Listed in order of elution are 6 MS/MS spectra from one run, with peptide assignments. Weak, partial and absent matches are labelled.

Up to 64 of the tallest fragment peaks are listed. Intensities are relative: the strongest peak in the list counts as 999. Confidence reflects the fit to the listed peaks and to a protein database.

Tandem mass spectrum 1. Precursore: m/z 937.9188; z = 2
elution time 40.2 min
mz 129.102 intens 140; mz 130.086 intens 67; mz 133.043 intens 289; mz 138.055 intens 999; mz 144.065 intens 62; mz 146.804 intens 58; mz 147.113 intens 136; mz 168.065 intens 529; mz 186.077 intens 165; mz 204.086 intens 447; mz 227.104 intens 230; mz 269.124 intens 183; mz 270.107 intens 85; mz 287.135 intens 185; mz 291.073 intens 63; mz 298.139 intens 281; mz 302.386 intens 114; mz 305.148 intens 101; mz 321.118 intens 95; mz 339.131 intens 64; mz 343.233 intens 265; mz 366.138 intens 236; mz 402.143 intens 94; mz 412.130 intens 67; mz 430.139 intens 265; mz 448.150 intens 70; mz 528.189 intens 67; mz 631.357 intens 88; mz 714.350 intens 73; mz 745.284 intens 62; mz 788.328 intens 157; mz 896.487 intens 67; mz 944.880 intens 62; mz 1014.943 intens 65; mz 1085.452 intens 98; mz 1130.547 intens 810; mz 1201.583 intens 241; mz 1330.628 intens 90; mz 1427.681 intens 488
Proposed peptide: EGTC(cam)PEAPTDE(cam)C(cam)KPVK 0.15; else EGTC(cam)PEAPTD(cam)EC(cam)KPVK 0.15
The site of the modification is ambiguous.
Measured neutral mass: 1873.823 Da
What each peak is, assuming the first:
mz 129.102 intens 140 <y1-18>; mz 130.086 intens 67 <y1-17>; mz 133.043 intens 289 <Imm-C(cam)>; mz 138.055 intens 999 <none>; mz 144.065 intens 62 <none>; mz 146.804 intens 58 <none>; mz 147.113 intens 136 <y1>; mz 168.065 intens 529 <none>; mz 186.077 intens 165 <none>; mz 204.086 intens 447 <none>; mz 227.104 intens 230 <none>; mz 269.124 intens 183 <none>; mz 270.107 intens 85 <b3-18>; mz 287.135 intens 185 <none>; mz 291.073 intens 63 <none>; mz 298.139 intens 281 <internal-PEA>; mz 302.386 intens 114 <none>; mz 305.148 intens 101 <none>; mz 321.118 intens 95 <none>; mz 339.131 intens 64 <none>; mz 343.233 intens 265 <y3>; mz 366.138 intens 236 <none>; mz 402.143 intens 94 <none>; mz 412.130 intens 67 <none>; mz 430.139 intens 265 <b4-18>; mz 448.150 intens 70 <b4>; mz 528.189 intens 67 <none>; mz 631.357 intens 88 <y5>; mz 714.350 intens 73 <y12^2>; mz 745.284 intens 62 <b7>; mz 788.328 intens 157 <internal-PTDE(cam)C(cam)K>; mz 896.487 intens 67 <none>; mz 944.880 intens 62 <none>; mz 1014.943 intens 65 <none>; mz 1085.452 intens 98 <none>; mz 1130.547 intens 810 <y9>; mz 1201.583 intens 241 <y10>; mz 1330.628 intens 90 <y11>; mz 1427.681 intens 488 <y12>

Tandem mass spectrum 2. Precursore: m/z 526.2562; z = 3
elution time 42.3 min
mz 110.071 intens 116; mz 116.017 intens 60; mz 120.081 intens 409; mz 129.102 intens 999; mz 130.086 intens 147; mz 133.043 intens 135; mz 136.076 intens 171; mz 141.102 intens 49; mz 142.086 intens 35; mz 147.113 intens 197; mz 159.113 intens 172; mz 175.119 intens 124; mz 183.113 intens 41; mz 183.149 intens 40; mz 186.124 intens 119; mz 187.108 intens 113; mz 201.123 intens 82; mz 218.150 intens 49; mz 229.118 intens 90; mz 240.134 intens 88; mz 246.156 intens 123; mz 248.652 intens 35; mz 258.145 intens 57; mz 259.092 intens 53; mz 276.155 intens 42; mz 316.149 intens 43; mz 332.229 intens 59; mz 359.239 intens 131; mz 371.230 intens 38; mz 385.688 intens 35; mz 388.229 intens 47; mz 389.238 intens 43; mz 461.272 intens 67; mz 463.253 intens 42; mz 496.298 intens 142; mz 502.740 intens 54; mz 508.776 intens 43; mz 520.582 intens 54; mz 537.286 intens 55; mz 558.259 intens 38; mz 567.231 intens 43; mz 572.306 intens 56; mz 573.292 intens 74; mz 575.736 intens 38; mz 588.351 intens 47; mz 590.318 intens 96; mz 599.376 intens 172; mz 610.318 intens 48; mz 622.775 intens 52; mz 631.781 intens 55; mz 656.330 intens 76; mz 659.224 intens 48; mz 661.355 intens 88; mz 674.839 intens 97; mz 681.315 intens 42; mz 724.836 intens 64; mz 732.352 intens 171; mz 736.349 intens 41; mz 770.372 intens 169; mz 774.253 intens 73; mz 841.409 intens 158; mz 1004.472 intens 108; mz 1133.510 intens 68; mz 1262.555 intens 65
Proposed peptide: KDVPDSQQ(deam)HPAPEK 0.35; else LSRSDPHRC(cam)SFSK 0.15
The fragments do not clearly separate these candidates.
Measured neutral mass: 1575.747 Da
What each peak is, assuming the first:
mz 110.071 intens 116 <Imm-H>; mz 116.017 intens 60 <none>; mz 120.081 intens 409 <none>; mz 129.102 intens 999 <y1-18>; mz 130.086 intens 147 <y1-17>; mz 133.043 intens 135 <none>; mz 136.076 intens 171 <none>; mz 141.102 intens 49 <none>; mz 142.086 intens 35 <none>; mz 147.113 intens 197 <y1>; mz 159.113 intens 172 <none>; mz 175.119 intens 124 <none>; mz 183.113 intens 41 <none>; mz 183.149 intens 40 <none>; mz 186.124 intens 119 <none>; mz 187.108 intens 113 <y3^2>; mz 201.123 intens 82 <none>; mz 218.150 intens 49 <none>; mz 229.118 intens 90 <none>; mz 240.134 intens 88 <none>; mz 246.156 intens 123 <none>; mz 248.652 intens 35 <none>; mz 258.145 intens 57 <y2-18>; mz 259.092 intens 53 <none>; mz 276.155 intens 42 <y2>; mz 316.149 intens 43 <none>; mz 332.229 intens 59 <none>; mz 359.239 intens 131 <none>; mz 371.230 intens 38 <none>; mz 385.688 intens 35 <b7^2>; mz 388.229 intens 47 <none>; mz 389.238 intens 43 <none>; mz 461.272 intens 67 <none>; mz 463.253 intens 42 <none>; mz 496.298 intens 142 <none>; mz 502.740 intens 54 <y9-18^2>; mz 508.776 intens 43 <none>; mz 520.582 intens 54 <p-17^3>; mz 537.286 intens 55 <none>; mz 558.259 intens 38 <b10-18^2>; mz 567.231 intens 43 <none>; mz 572.306 intens 56 <none>; mz 573.292 intens 74 <none>; mz 575.736 intens 38 <none>; mz 588.351 intens 47 <none>; mz 590.318 intens 96 <none>; mz 599.376 intens 172 <none>; mz 610.318 intens 48 <none>; mz 622.775 intens 52 <none>; mz 631.781 intens 55 <none>; mz 656.330 intens 76 <none>; mz 659.224 intens 48 <none>; mz 661.355 intens 88 <none>; mz 674.839 intens 97 <none>; mz 681.315 intens 42 <none>; mz 724.836 intens 64 <y13^2>; mz 732.352 intens 171 <none>; mz 736.349 intens 41 <none>; mz 770.372 intens 169 <b7>; mz 774.253 intens 73 <none>; mz 841.409 intens 158 <none>; mz 1004.472 intens 108 <y9-18>; mz 1133.510 intens 68 <b10>; mz 1262.555 intens 65 <none>

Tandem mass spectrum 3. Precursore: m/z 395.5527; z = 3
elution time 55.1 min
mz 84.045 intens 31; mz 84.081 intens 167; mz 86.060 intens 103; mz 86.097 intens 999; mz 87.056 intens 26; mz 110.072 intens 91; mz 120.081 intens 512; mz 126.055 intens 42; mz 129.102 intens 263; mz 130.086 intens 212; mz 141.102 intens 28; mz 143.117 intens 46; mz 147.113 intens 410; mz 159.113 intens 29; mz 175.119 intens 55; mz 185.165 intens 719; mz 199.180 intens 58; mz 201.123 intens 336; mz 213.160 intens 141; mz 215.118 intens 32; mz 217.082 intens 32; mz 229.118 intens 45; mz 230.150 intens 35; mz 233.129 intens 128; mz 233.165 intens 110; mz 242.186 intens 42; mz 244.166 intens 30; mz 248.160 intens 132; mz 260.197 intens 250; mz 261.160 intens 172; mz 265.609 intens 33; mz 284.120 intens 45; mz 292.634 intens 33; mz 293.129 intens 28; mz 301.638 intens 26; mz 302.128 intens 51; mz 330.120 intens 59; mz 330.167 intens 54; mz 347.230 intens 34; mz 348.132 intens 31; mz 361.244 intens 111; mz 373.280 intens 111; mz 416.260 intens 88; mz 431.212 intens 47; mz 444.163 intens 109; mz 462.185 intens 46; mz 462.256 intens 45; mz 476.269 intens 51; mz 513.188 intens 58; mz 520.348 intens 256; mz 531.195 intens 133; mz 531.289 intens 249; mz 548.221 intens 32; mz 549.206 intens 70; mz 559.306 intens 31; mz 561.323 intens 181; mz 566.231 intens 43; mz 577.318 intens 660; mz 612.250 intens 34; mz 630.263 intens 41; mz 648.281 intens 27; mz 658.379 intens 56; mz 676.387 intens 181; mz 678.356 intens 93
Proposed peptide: (ac)-QGHNSVFLIK 0.65
Measured neutral mass: 1183.636 Da
What each peak is:
mz 84.045 intens 31 <Imm-Q-17>; mz 84.081 intens 167 <Imm-K-17>; mz 86.060 intens 103 <none>; mz 86.097 intens 999 <Imm-L/I>; mz 87.056 intens 26 <Imm-N>; mz 110.072 intens 91 <Imm-H>; mz 120.081 intens 512 <Imm-F>; mz 126.055 intens 42 <none>; mz 129.102 intens 263 <y1-18>; mz 130.086 intens 212 <y1-17>; mz 141.102 intens 28 <none>; mz 143.117 intens 46 <none>; mz 147.113 intens 410 <y1>; mz 159.113 intens 29 <none>; mz 175.119 intens 55 <none>; mz 185.165 intens 719 <none>; mz 199.180 intens 58 <none>; mz 201.123 intens 336 <none>; mz 213.160 intens 141 <none>; mz 215.118 intens 32 <none>; mz 217.082 intens 32 <none>; mz 229.118 intens 45 <none>; mz 230.150 intens 35 <none>; mz 233.129 intens 128 <none>; mz 233.165 intens 110 <none>; mz 242.186 intens 42 <y2-18>; mz 244.166 intens 30 <none>; mz 248.160 intens 132 <none>; mz 260.197 intens 250 <y2>; mz 261.160 intens 172 <none>; mz 265.609 intens 33 <none>; mz 284.120 intens 45 <none>; mz 292.634 intens 33 <none>; mz 293.129 intens 28 <none>; mz 301.638 intens 26 <none>; mz 302.128 intens 51 <none>; mz 330.120 intens 59 <none>; mz 330.167 intens 54 <none>; mz 347.230 intens 34 <none>; mz 348.132 intens 31 <b3-17>; mz 361.244 intens 111 <none>; mz 373.280 intens 111 <y3>; mz 416.260 intens 88 <none>; mz 431.212 intens 47 <none>; mz 444.163 intens 109 <none>; mz 462.185 intens 46 <none>; mz 462.256 intens 45 <none>; mz 476.269 intens 51 <none>; mz 513.188 intens 58 <none>; mz 520.348 intens 256 <y4>; mz 531.195 intens 133 <none>; mz 531.289 intens 249 <none>; mz 548.221 intens 32 <b5-18>; mz 549.206 intens 70 <b5-17>; mz 559.306 intens 31 <none>; mz 561.323 intens 181 <none>; mz 566.231 intens 43 <b5>; mz 577.318 intens 660 <none>; mz 612.250 intens 34 <none>; mz 630.263 intens 41 <none>; mz 648.281 intens 27 <none>; mz 658.379 intens 56 <none>; mz 676.387 intens 181 <none>; mz 678.356 intens 93 <none>

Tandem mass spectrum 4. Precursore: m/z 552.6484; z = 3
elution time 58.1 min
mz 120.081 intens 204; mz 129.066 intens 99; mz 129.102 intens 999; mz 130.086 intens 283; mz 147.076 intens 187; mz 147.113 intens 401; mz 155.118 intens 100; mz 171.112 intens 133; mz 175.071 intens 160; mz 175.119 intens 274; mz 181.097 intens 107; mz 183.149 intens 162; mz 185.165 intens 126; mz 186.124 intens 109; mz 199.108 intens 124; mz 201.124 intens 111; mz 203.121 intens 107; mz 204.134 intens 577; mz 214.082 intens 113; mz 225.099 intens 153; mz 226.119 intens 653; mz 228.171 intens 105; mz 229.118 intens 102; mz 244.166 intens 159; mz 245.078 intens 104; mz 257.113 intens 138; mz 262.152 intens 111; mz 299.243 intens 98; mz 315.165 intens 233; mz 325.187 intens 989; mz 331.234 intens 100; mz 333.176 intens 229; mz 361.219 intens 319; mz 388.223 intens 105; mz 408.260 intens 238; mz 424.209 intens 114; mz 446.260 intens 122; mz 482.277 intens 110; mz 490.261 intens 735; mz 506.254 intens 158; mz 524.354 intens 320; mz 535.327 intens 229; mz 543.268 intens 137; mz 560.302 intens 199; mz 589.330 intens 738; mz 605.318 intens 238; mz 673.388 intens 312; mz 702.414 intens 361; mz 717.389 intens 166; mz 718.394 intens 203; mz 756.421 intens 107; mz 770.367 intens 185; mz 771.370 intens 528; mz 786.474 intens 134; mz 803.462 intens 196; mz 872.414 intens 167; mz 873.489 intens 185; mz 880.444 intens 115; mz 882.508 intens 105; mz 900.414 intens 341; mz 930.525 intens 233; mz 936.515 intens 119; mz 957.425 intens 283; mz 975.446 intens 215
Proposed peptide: KVP(ox)QVSTPTLVEVSR 0.65
Measured neutral mass: 1654.923 Da
What each peak is:
mz 120.081 intens 204 <none>; mz 129.066 intens 99 <none>; mz 129.102 intens 999 <none>; mz 130.086 intens 283 <none>; mz 147.076 intens 187 <none>; mz 147.113 intens 401 <none>; mz 155.118 intens 100 <none>; mz 171.112 intens 133 <b3^2>; mz 175.071 intens 160 <none>; mz 175.119 intens 274 <y1>; mz 181.097 intens 107 <none>; mz 183.149 intens 162 <none>; mz 185.165 intens 126 <none>; mz 186.124 intens 109 <none>; mz 199.108 intens 124 <none>; mz 201.124 intens 111 <none>; mz 203.121 intens 107 <none>; mz 204.134 intens 577 <none>; mz 214.082 intens 113 <none>; mz 225.099 intens 153 <none>; mz 226.119 intens 653 <none>; mz 228.171 intens 105 <b2>; mz 229.118 intens 102 <none>; mz 244.166 intens 159 <none>; mz 245.078 intens 104 <none>; mz 257.113 intens 138 <none>; mz 262.152 intens 111 <y2>; mz 299.243 intens 98 <none>; mz 315.165 intens 233 <internal-QVS>; mz 325.187 intens 989 <none>; mz 331.234 intens 100 <none>; mz 333.176 intens 229 <none>; mz 361.219 intens 319 <y3>; mz 388.223 intens 105 <none>; mz 408.260 intens 238 <none>; mz 424.209 intens 114 <none>; mz 446.260 intens 122 <none>; mz 482.277 intens 110 <none>; mz 490.261 intens 735 <y4>; mz 506.254 intens 158 <none>; mz 524.354 intens 320 <none>; mz 535.327 intens 229 <none>; mz 543.268 intens 137 <none>; mz 560.302 intens 199 <none>; mz 589.330 intens 738 <y5>; mz 605.318 intens 238 <none>; mz 673.388 intens 312 <none>; mz 702.414 intens 361 <y6>; mz 717.389 intens 166 <none>; mz 718.394 intens 203 <none>; mz 756.421 intens 107 <b7>; mz 770.367 intens 185 <none>; mz 771.370 intens 528 <none>; mz 786.474 intens 134 <none>; mz 803.462 intens 196 <y7>; mz 872.414 intens 167 <none>; mz 873.489 intens 185 <none>; mz 880.444 intens 115 <none>; mz 882.508 intens 105 <y8-18>; mz 900.414 intens 341 <none>; mz 930.525 intens 233 <none>; mz 936.515 intens 119 <b9-18>; mz 957.425 intens 283 <none>; mz 975.446 intens 215 <none>

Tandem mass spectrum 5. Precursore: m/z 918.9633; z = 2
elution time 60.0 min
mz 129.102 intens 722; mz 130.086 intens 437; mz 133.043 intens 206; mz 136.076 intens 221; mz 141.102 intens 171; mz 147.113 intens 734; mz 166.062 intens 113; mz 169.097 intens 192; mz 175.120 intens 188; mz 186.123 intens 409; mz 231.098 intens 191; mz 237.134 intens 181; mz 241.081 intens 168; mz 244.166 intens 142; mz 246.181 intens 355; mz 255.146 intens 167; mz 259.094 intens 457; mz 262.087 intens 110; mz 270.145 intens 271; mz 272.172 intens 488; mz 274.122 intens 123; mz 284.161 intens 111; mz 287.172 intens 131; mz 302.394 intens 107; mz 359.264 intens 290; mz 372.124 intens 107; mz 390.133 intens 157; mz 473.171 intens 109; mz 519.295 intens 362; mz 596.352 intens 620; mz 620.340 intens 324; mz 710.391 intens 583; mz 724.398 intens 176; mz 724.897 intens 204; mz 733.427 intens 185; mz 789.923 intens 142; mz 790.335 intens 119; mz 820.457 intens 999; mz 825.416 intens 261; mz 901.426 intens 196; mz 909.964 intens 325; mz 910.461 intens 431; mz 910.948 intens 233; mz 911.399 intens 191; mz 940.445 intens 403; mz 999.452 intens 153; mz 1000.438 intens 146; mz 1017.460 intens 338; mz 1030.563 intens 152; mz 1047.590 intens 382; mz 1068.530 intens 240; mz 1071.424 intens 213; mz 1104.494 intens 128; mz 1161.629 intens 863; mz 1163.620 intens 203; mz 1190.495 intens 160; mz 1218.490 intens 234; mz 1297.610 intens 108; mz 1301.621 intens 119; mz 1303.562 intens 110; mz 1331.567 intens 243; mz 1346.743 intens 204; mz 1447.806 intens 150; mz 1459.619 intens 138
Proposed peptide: EEMTK(cam)NQVSLTC(cam)LVK 0.90
Mods: carbamidomethylation on K5 and carbamidomethylation on C12 | Mass error: -0.0 ppm | Measured neutral mass: 1835.912 Da | Order not shown by the fragments: Q7-V8
What each peak is:
mz 129.102 intens 722 <y1-18>; mz 130.086 intens 437 <y1-17>; mz 133.043 intens 206 <Imm-C(cam)>; mz 136.076 intens 221 <none>; mz 141.102 intens 171 <none>; mz 147.113 intens 734 <y1>; mz 166.062 intens 113 <none>; mz 169.097 intens 192 <none>; mz 175.120 intens 188 <none>; mz 186.123 intens 409 <none>; mz 231.098 intens 191 <a2>; mz 237.134 intens 181 <none>; mz 241.081 intens 168 <b2-18>; mz 244.166 intens 142 <none>; mz 246.181 intens 355 <y2>; mz 255.146 intens 167 <none>; mz 259.094 intens 457 <b2>; mz 262.087 intens 110 <internal-TC(cam)>; mz 270.145 intens 271 <none>; mz 272.172 intens 488 <none>; mz 274.122 intens 123 <internal-C(cam)L>; mz 284.161 intens 111 <none>; mz 287.172 intens 131 <internal-TK(cam)>; mz 302.394 intens 107 <none>; mz 359.264 intens 290 <y3>; mz 372.124 intens 107 <b3-18>; mz 390.133 intens 157 <b3>; mz 473.171 intens 109 <b4-18>; mz 519.295 intens 362 <y4>; mz 596.352 intens 620 <none>; mz 620.340 intens 324 <y5>; mz 710.391 intens 583 <none>; mz 724.398 intens 176 <y12^2>; mz 724.897 intens 204 <y12^2+i>; mz 733.427 intens 185 <y6>; mz 789.923 intens 142 <y13^2>; mz 790.335 intens 119 <b6>; mz 820.457 intens 999 <y7>; mz 825.416 intens 261 <none>; mz 901.426 intens 196 <none>; mz 909.964 intens 325 <p-18^2>; mz 910.461 intens 431 <p-17^2>; mz 910.948 intens 233 <none>; mz 911.399 intens 191 <none>; mz 940.445 intens 403 <none>; mz 999.452 intens 153 <b8-18>; mz 1000.438 intens 146 <b8-17>; mz 1017.460 intens 338 <b8>; mz 1030.563 intens 152 <y9-17>; mz 1047.590 intens 382 <y9>; mz 1068.530 intens 240 <none>; mz 1071.424 intens 213 <none>; mz 1104.494 intens 128 <b9>; mz 1161.629 intens 863 <y10>; mz 1163.620 intens 203 <none>; mz 1190.495 intens 160 <none>; mz 1218.490 intens 234 <none>; mz 1297.610 intens 108 <none>; mz 1301.621 intens 119 <b11-17>; mz 1303.562 intens 110 <none>; mz 1331.567 intens 243 <none>; mz 1346.743 intens 204 <y11>; mz 1447.806 intens 150 <y12>; mz 1459.619 intens 138 <none>

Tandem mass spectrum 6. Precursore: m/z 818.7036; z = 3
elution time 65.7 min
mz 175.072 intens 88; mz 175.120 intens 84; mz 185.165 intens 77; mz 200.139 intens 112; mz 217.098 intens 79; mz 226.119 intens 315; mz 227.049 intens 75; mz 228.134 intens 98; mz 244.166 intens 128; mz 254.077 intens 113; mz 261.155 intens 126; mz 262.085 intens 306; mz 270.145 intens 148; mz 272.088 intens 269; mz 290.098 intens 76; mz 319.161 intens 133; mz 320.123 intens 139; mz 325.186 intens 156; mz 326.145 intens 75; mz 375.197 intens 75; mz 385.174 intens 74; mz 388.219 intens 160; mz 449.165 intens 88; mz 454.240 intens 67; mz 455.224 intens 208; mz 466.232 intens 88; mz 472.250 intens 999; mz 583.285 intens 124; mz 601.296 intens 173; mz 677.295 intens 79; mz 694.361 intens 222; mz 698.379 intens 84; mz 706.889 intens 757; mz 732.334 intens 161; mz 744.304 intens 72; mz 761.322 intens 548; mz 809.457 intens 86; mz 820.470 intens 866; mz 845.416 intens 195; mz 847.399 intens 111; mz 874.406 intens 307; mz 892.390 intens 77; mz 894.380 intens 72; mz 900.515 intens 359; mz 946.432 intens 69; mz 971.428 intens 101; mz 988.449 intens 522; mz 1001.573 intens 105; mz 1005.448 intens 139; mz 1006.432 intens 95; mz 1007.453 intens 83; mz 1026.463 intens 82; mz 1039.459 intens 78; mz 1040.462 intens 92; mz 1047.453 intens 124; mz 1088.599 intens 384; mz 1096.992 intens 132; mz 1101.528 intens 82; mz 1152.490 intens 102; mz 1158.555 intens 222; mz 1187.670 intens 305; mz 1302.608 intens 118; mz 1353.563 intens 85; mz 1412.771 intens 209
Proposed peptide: DSSLC(cam)K(cam)LC(cam)MGSGLNLC(cam)EPNNK 0.55; else DSSLC(cam)KLC(cam)M(cam)GSGLNLC(cam)EPNNK 0.15
The site of the modification is ambiguous.
Measured neutral mass: 2453.089 Da
What each peak is, assuming the first:
mz 175.072 intens 88 <a2>; mz 175.120 intens 84 <none>; mz 185.165 intens 77 <none>; mz 200.139 intens 112 <internal-LN-28>; mz 217.098 intens 79 <none>; mz 226.119 intens 315 <none>; mz 227.049 intens 75 <none>; mz 228.134 intens 98 <internal-LN>; mz 244.166 intens 128 <none>; mz 254.077 intens 113 <none>; mz 261.155 intens 126 <y2>; mz 262.085 intens 306 <none>; mz 270.145 intens 148 <none>; mz 272.088 intens 269 <b3-18>; mz 290.098 intens 76 <b3>; mz 319.161 intens 133 <none>; mz 320.123 intens 139 <none>; mz 325.186 intens 156 <none>; mz 326.145 intens 75 <internal-PNN>; mz 375.197 intens 75 <y3>; mz 385.174 intens 74 <b4-18>; mz 388.219 intens 160 <none>; mz 449.165 intens 88 <none>; mz 454.240 intens 67 <y4-18>; mz 455.224 intens 208 <y4-17>; mz 466.232 intens 88 <none>; mz 472.250 intens 999 <y4>; mz 583.285 intens 124 <y5-18>; mz 601.296 intens 173 <y5>; mz 677.295 intens 79 <b12^2>; mz 694.361 intens 222 <none>; mz 698.379 intens 84 <none>; mz 706.889 intens 757 <none>; mz 732.334 intens 161 <none>; mz 744.304 intens 72 <y6-17>; mz 761.322 intens 548 <y6>; mz 809.457 intens 86 <none>; mz 820.470 intens 866 <none>; mz 845.416 intens 195 <none>; mz 847.399 intens 111 <b15^2>; mz 874.406 intens 307 <y7>; mz 892.390 intens 77 <none>; mz 894.380 intens 72 <none>; mz 900.515 intens 359 <none>; mz 946.432 intens 69 <y16^2>; mz 971.428 intens 101 <y8-17>; mz 988.449 intens 522 <y8>; mz 1001.573 intens 105 <none>; mz 1005.448 intens 139 <none>; mz 1006.432 intens 95 <none>; mz 1007.453 intens 83 <none>; mz 1026.463 intens 82 <y17^2>; mz 1039.459 intens 78 <none>; mz 1040.462 intens 92 <b18^2>; mz 1047.453 intens 124 <none>; mz 1088.599 intens 384 <none>; mz 1096.992 intens 132 <none>; mz 1101.528 intens 82 <y9>; mz 1152.490 intens 102 <b9>; mz 1158.555 intens 222 <y10>; mz 1187.670 intens 305 <none>; mz 1302.608 intens 118 <y12>; mz 1353.563 intens 85 <b12>; mz 1412.771 intens 209 <none>

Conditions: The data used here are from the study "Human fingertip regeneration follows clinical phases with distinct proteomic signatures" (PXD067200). The sample under study is from Homo sapiens. Recorded for this sample: material: wound fluid; clinical group: fingertip amputation wound; treatment: silicone finger cap. Proteolytic enzyme: trypsin. Spectra from Q Exactive HF.